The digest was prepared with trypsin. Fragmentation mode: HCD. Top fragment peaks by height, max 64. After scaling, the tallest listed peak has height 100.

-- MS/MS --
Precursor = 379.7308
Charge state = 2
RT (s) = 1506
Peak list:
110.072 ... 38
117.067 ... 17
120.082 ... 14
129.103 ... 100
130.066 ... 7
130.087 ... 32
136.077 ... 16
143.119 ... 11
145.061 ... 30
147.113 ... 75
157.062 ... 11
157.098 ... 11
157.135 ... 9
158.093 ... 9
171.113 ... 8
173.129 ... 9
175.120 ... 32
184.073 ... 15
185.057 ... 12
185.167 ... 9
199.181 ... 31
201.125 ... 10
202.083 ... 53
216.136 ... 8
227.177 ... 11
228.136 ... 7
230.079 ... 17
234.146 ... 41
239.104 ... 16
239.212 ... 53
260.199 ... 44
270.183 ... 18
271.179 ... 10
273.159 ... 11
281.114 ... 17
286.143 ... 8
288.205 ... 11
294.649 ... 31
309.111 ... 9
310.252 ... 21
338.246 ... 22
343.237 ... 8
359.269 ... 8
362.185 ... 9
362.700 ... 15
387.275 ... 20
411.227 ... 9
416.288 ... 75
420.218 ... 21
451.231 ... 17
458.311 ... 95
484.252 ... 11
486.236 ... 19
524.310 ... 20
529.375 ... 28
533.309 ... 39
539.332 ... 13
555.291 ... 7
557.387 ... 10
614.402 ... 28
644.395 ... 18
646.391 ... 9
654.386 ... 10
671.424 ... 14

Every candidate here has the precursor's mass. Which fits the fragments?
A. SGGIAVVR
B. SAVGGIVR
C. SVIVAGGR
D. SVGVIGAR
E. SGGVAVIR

Pick E, SGGVAVIR. Per candidate, the matched b and y ions number 6 for A, 3 for B, 2 for C, 2 for D and 8 for E.

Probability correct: 99%
Annotated peaks:
117.067	a2
145.061	b2
158.093	y1-NH3
175.120	y1
184.073	b3-H2O
202.083	b3
228.136	internal-GVA
270.183	internal-VAV
271.179	y2-NH3
288.205	y2
387.275	y3
458.311	y4
614.402	y6
671.424	y7